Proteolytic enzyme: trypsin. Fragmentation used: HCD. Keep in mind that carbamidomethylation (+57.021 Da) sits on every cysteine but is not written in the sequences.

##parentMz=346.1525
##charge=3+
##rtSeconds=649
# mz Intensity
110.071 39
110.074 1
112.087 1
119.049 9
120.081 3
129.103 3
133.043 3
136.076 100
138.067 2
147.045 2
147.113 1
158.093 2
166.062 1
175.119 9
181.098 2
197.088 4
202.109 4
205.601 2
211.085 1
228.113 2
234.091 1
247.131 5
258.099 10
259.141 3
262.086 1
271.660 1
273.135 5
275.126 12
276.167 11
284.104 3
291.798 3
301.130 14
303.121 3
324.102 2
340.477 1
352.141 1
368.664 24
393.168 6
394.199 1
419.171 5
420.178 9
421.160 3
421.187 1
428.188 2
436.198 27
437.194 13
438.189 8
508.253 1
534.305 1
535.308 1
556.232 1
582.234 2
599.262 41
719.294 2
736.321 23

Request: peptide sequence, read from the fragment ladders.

In neutral form, the 3+ precursor at m/z 346.1525 has a mass of 1035.436 Da.

y ions, from the C-terminus, starting at water plus a proton (19.018):
y1 175.119: +156.101 = R
y2 276.167: +101.048 = T
y3 436.198: +160.031 = C(+57.02)
y4 599.262: +163.064 = Y
y5 736.321: +137.059 = H
From the last y ion to the whole peptide (MH+): 300.12 = a gap that could be H + Y, or N + W

b series, reading in from the N-terminus, initial value a proton (1.007):
b2 301.130: +300.123 = a gap that could be H + Y, or N + W
b3 438.189: +137.059 = H

The steps fix <gap 300.123>HYCTR, where a mass stands for residues that they leave open.

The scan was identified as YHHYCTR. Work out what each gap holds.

YH accounts for the 300.123 gap (calc. 300.122).
Total: 1035.434 Da calculated, 1035.436 Da from the precursor.

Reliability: 99%
What each peak is: 136.076 imm. Y, 599.262 y4, 110.071 imm. H, 436.198 y3, 368.664 y5++, 736.321 y5, 301.130 b2, 437.194 y6++, 275.126 internal HH, 276.167 y2, 420.178 b3-H2O, 175.119 y1, 438.189 b3, 273.135 a2, 247.131 internal HH-CO, 419.171 y3-NH3, 259.141 y2-NH3, 291.798 y6+++, 133.043 imm. C(cam), 158.093 y1-NH3, 582.234 y4-NH3, 324.102 internal YC, 719.294 y5-NH3, 428.188 y6-H2O++, 340.477 prec-NH3+++, 262.086 internal CT, 112.087 imm. R-NH3, 234.091 internal CT-CO